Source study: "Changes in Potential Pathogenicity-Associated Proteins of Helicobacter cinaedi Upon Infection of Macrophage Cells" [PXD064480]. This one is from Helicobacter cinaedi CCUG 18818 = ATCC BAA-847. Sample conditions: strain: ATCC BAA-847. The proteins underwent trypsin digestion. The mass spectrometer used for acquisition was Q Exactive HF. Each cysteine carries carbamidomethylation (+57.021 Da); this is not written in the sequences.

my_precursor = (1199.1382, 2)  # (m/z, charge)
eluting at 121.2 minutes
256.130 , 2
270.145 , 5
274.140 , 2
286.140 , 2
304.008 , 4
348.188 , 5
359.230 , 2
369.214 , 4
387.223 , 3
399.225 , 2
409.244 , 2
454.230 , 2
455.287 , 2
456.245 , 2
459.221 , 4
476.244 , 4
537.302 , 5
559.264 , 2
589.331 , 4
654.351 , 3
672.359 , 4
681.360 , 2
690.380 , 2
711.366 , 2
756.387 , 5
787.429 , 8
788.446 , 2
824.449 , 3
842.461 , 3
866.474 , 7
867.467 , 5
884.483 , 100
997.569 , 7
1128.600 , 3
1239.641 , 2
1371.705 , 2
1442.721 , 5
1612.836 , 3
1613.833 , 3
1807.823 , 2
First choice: LSSVLGDLGIADQMLPPTLQGSGK
Assignment confidence: near certain
Chemical formula: C104H177N27O35S
Calculated monoisotopic mass: 2396.2621 Da
Mass error: -0.1 ppm
Intensity explained: 88%
Bond coverage: 14 of 23
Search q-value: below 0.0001
Protein: Periplasmic protein (HCBAA847_0190, A0AAI8MKM8)
Protein positions: 84-107
Measured neutral mass: 2396.262 Da
Order not shown by the fragments: L1-V4, L5-D7, D12-Q13, G21-K24
Annotated peaks:
270.15 → b3-H2O
274.14 → y3-NH3
286.14 → internal LGD
348.19 → y4
359.23 → a4
369.21 → b4-H2O
387.22 → b4
399.23 → internal LGDL
409.24 → internal LPPT
459.22 → y5-NH3
476.24 → y5
537.30 → internal PPTLQ
589.33 → y6
654.35 → b7-H2O
672.36 → b7
690.38 → y7
787.43 → y8
824.45 → b9-H2O
842.46 → b9
866.47 → y9-H2O
867.47 → y9-NH3
884.48 → y9
997.57 → y10
1128.60 → y11
1239.64 → y12-NH3
1371.71 → y13
1442.72 → y14
1612.84 → y16
1613.83 → y16 M+1